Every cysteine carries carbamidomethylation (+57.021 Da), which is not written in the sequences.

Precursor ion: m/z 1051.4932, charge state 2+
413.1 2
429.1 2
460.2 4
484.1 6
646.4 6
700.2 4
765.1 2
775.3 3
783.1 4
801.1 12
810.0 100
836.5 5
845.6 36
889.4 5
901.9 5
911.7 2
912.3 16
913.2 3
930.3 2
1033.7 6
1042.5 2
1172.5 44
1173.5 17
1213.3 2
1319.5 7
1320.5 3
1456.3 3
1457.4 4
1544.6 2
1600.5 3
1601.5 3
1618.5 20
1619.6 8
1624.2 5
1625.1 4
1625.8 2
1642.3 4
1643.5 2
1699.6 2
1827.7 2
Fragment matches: 460.2 is y4 | 646.4 is y6 | 775.3 is y7 | 889.4 is y8 | 1172.5 is y10 | 1319.5 is y11 | 1618.5 is y14 | 810.0 is y14++ | 845.6 is y15++ | 901.9 is y16++ | 413.1 is b4 | 484.1 is b5 | 783.1 is b8 | 930.3 is b9 | 1213.3 is b11 | 1456.3 is b13 | 1699.6 is b16 | 1827.7 is b17 | 1600.5 is y14-H2O | 1601.5 is y14-NH3 | 836.5 is y15-H2O++ | 765.1 is b8-H2O | 912.3 is b9-H2O | 801.1 is y14-H2O++ or y14-NH3++ | 1173.5 is y10 13C | 1320.5 is y11 13C | 1619.6 is y14 13C
ID: (-17.03)-QTSLAPDSFPWNESVGQQK
Certainty: firm
PTMs: cyclisation to pyroglutamate on the N-terminus | Formula: C93H136N24O32 | Calculated mass: 2100.9752 Da | Mass error: -1.6 ppm | Matched intensity: 89% | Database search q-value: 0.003 | Observed mass: 2100.972 Da | Stretches of unproven order: Q1-S3, P6-S8, P10-W11, S14-V15, Q18-K19

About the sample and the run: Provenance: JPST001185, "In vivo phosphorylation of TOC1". This sample is of Arabidopsis thaliana origin. The study maps in vivo phosphorylation sites of the Arabidopsis clock protein TOC1. A Myc-tagged N-terminal portion of TOC1, wild type or a mutant (S194A, S201A, T204A), was expressed in tobacco leaves, immunoprecipitated, separated by SDS-PAGE, and gel bands were analysed by mass spectrometry. Recorded for this sample: material: leaf; extract: anti-Myc immunoprecipitate, SDS-PAGE gel band. Digestion of the proteins employed trypsin. Measurements were performed with LTQ Orbitrap as the instrument. The fragment scans are low resolution (about ±0.5 m/z).